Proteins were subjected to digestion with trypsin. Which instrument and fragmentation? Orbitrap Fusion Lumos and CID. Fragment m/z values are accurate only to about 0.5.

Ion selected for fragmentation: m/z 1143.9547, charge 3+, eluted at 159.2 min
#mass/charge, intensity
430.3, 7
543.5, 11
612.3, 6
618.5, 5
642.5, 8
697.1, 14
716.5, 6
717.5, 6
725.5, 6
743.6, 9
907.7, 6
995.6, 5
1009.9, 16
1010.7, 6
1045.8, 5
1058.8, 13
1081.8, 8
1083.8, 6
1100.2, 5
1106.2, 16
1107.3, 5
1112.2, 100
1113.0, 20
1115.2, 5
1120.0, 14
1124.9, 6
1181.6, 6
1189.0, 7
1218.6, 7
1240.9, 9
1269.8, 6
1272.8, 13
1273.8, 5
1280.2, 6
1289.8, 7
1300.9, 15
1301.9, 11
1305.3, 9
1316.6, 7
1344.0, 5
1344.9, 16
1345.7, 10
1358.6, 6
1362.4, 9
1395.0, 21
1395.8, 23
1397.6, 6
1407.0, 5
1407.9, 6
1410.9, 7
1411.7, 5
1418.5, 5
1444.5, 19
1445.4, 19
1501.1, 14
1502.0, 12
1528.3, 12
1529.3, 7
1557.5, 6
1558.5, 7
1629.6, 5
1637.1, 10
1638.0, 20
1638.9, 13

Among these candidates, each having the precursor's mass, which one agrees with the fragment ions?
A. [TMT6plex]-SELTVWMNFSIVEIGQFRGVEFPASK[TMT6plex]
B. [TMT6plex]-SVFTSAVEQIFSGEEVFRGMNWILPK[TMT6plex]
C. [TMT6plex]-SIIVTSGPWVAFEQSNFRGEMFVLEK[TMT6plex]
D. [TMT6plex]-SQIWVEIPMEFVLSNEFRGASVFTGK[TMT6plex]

C. Counting the matched b and y ions gives 3 for A, 3 for B, 20 for C and 6 for D.

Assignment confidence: highly likely
Peak identities: [(430.3, "b2+"), (543.5, "b3+"), (618.5, "y3+"), (642.5, "b4+"), (725.5, "b5-H2O+"), (743.6, "b5+"), (995.6, "y6+"), (1045.8, "y15++"), (1181.6, "y8+"), (1269.8, "b10+"), (1300.9, "y20++"), (1395.0, "y22++"), (1407.0, "b23++"), (1444.5, "y23++"), (1501.1, "y24++"), (1557.5, "y25++")]